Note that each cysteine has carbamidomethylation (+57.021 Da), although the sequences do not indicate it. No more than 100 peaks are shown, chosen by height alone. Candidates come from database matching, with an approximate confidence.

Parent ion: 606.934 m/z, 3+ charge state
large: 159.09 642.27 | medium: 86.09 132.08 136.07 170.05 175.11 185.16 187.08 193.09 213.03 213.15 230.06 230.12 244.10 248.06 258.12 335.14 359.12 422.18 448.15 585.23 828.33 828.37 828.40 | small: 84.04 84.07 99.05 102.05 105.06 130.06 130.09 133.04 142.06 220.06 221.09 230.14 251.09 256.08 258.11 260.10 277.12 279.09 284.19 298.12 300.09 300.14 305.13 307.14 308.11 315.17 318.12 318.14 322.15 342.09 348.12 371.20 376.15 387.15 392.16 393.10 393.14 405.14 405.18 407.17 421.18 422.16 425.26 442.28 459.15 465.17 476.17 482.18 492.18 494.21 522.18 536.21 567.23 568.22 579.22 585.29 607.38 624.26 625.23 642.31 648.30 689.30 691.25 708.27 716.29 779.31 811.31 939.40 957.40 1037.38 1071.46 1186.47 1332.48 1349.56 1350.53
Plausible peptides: {"VLAWYDNEWGYSCR": "90%"}
Formula: C83H111N21O24S
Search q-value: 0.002
Protein match: Glyceraldehyde-3-phosphate dehydrogenase 2 (gapB, O34425)
Residues: 309-322
Organism: Bacillus subtilis
Precursor neutral mass: 1817.780 Da
Identified fragments: 335.14 y2, 422.18 y3, 642.27 y5, 957.40 y7, 1186.47 y9, 567.23 y4-H2O, 568.22 y4-NH3, 624.26 y5-H2O, 625.23 y5-NH3, 811.31 y6-NH3, 1332.48 y10-NH3, 133.04 imm C(cam)

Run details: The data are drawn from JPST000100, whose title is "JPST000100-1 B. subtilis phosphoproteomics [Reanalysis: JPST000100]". Sample from Bacillus subtilis. Experimental condition: extract: phosphopeptide enrichment. Proteins were subjected to digestion with trypsin. What were the spectra measured on? TripleTOF 5600.